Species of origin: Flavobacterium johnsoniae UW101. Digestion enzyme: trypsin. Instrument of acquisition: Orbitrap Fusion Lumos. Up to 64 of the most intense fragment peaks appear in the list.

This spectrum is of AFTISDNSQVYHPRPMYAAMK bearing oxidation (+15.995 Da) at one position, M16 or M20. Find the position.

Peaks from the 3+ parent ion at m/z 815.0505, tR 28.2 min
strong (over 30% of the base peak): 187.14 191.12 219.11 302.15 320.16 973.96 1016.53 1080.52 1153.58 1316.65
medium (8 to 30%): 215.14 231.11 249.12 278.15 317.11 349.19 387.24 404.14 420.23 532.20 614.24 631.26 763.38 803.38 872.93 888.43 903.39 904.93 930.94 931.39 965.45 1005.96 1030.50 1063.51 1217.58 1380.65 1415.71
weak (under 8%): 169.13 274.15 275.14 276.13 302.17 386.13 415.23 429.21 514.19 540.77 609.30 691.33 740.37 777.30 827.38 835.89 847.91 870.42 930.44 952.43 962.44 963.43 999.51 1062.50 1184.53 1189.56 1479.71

The evidence from y2 at 278.15, y3 at 349.19 and b16++ at 930.94 fits M16 and not M20. It sits on M16: AFTISDNSQVYHPRPM(+15.99)YAAMK.

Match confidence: firm
Marked peaks: {"187.14": "int(TI-CO)", "191.12": "a2", "215.14": "int(TI)", "219.11": "b2", "231.11": "int(FT-H2O)", "249.12": "int(FT)", "278.15": "y2", "302.15": "b3-H2O", "302.17": "int(TIS)", "317.11": "int(SDN)", "320.16": "b3", "349.19": "y3", "404.14": "int(SDNS)", "415.23": "b4-H2O", "420.23": "y4", "429.21": "int(NSQV)", "540.77": "y9++", "609.30": "y10++", "740.37": "y12++", "763.38": "y7-CH4SO", "827.38": "y7", "847.91": "y14++", "872.93": "y15-CH4SO++", "904.93": "y15++", "930.44": "y16-CH4SO++", "930.94": "b16++", "962.44": "y16++", "973.96": "y17-CH4SO++", "1005.96": "y17++", "1016.53": "y9-CH4SO", "1030.50": "y18-CH4SO++", "1062.50": "y18++", "1063.51": "b10", "1080.52": "y9", "1153.58": "y10-CH4SO", "1217.58": "y10", "1316.65": "y11-CH4SO", "1380.65": "y11", "1415.71": "y12-CH4SO", "1479.71": "y12"}